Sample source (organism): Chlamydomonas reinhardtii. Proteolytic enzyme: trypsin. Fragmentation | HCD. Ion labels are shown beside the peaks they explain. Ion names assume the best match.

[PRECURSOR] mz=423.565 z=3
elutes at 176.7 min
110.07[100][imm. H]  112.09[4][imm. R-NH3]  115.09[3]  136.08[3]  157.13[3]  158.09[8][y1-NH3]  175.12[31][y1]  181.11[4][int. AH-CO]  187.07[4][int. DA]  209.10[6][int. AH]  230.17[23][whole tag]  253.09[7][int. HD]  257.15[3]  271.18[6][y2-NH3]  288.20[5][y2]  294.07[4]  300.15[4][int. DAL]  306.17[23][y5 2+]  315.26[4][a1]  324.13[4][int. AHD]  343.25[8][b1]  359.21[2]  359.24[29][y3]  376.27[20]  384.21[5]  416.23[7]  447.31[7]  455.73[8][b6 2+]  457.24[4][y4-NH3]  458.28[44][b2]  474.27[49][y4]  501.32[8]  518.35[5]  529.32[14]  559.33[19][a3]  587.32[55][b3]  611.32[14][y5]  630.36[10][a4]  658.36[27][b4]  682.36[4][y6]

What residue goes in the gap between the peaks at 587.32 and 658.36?
A gap of 71.04 fits alanine (A), residue mass 71.04.

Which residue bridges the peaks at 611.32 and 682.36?
The spacing comes out at 71.04. That corresponds to alanine (A), residue mass 71.04.

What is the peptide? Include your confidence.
{"(tmt)-LDEAHDALR": 0.99}

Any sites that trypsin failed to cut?
Zero.

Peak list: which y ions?
y1, y2, y3, y4, y5 and y6.

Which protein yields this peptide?
Uncharacterized protein (CHLRE_12g502150v5, A0A2K3D375), residues 250 to 258.